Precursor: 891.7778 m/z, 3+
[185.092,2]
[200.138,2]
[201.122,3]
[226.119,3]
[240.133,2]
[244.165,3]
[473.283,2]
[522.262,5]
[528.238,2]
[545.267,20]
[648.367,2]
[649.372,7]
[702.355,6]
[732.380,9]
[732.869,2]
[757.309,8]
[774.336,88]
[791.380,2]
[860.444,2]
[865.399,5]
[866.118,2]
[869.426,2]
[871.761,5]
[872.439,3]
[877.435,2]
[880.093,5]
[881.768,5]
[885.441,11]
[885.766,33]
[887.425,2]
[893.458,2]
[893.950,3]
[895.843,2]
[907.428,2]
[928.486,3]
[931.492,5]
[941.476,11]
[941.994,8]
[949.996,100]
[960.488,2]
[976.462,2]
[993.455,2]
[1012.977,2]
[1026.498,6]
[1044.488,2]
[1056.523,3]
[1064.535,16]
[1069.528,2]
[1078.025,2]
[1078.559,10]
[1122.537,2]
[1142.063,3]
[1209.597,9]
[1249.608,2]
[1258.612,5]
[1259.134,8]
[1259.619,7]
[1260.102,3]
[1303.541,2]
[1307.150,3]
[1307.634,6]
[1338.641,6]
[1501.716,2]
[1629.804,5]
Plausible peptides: {"RSVSDNDIRKYEMFAQTLQQSR with an M+1 precursor": "90%"}
Modifications: none | Chemical formula: C112H182N36O38S | Theoretical neutral mass: 2671.3136 Da | Explained intensity: 73% | Taxon: Homo sapiens | Measured neutral mass: 2672.312 Da (M+1 peak)
Fragment annotation: [(860.44, "y7"), (931.49, "y8"), (1078.56, "y9"), (1209.60, "y10"), (1338.64, "y11"), (1501.72, "y12"), (1629.80, "y13"), (893.46, "y14^2+"), (950.00, "y15^2+"), (1064.54, "y17^2+"), (1258.61, "y21^2+"), (545.27, "b5"), (774.34, "b7"), (887.43, "b8"), (522.26, "b9^2+"), (1078.03, "b18^2+"), (1142.06, "b19^2+"), (1249.61, "b21^2+"), (941.48, "y15-NH3^2+"), (528.24, "b5-NH3"), (757.31, "b7-NH3"), (1026.50, "b9-NH3"), (1012.98, "b17-NH3^2+"), (1069.53, "b18-NH3^2+"), (885.44, "precursor-H2O^3+"), (885.77, "precursor-NH3^3+")]

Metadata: Species sampled: Homo sapiens. Recorded for this sample: clinical group: rheumatoid arthritis; material: CD14+ monocytes; method: LC-MS/MS Q Exactive. The digestion used trypsin. Frag. method: HCD.